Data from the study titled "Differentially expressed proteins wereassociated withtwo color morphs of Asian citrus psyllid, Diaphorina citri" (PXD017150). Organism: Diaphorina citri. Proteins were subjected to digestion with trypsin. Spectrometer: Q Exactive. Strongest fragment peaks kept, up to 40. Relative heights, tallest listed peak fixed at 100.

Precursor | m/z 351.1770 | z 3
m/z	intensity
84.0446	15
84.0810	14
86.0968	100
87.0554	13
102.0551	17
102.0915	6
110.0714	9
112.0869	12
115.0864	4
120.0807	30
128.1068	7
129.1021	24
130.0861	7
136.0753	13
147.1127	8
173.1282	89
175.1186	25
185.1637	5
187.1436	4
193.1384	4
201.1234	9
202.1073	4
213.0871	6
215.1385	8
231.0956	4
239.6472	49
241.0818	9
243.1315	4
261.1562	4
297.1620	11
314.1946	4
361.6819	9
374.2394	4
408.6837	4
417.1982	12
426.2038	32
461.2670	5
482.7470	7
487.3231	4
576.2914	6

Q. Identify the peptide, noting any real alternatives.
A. SLEEDFRR (confidence 99%)

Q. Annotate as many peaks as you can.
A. imm(E-H2O) = 84.0446; imm(L/I) = 86.0968; imm(E) = 102.0551; imm(R-NH3) = 112.0869; imm(F) = 120.0807; a_2 = 173.1282; y_1 = 175.1186; b_2 = 201.1234; int LE-CO = 215.1385; y_3^2+ = 239.6472; int LE = 243.1315; y_4^2+ = 297.1620; y_2-NH3 = 314.1946; y_5^2+ = 361.6819; y_6-H2O^2+ = 417.1982; y_6^2+ = 426.2038; y_3-NH3 = 461.2670; y_7^2+ = 482.7470; y_4-NH3 = 576.2914

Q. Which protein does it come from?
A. Uncharacterized protein LOC103508110 isoform X1 (LOC103508110, A0A3Q0IR07), residues 110 to 117.